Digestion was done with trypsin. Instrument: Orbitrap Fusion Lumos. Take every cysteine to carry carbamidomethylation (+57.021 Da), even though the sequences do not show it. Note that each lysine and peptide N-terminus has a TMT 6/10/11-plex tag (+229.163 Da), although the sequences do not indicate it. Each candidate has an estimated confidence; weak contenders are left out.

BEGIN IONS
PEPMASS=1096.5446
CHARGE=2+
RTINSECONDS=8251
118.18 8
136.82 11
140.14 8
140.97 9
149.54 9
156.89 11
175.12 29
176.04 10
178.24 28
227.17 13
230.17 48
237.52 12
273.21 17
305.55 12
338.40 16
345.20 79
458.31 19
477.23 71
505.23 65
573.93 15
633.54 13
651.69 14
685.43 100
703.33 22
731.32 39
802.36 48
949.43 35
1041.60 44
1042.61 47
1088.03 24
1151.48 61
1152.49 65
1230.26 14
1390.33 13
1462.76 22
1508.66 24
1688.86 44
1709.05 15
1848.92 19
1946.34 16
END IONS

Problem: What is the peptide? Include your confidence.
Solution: DCPEAFSDIQDVQILGR
Chance of being right: 99%

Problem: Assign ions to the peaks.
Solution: 175.12 y1, 227.17 int. IL, 230.17 tag ion, 345.20 b1, 458.31 y4, 477.23 a2, 505.23 b2, 685.43 y6, 703.33 a4, 731.32 b4, 802.36 b5, 949.43 b6, 1041.60 y9, 1042.61 y9 iso1, 1088.03 precursor-NH3++, 1151.48 b8, 1152.49 b8 iso1

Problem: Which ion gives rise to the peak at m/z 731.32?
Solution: The ion b4 accounts for m/z 731.32: the first 4 residues (DCPE), charge 1+.

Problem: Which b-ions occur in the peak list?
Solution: b1, b2, b4, b5, b6 and b8.

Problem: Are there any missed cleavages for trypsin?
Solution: Count: 0.

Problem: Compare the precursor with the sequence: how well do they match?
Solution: From the calculated m/z, 1096.5464, an error of -1.6 ppm follows.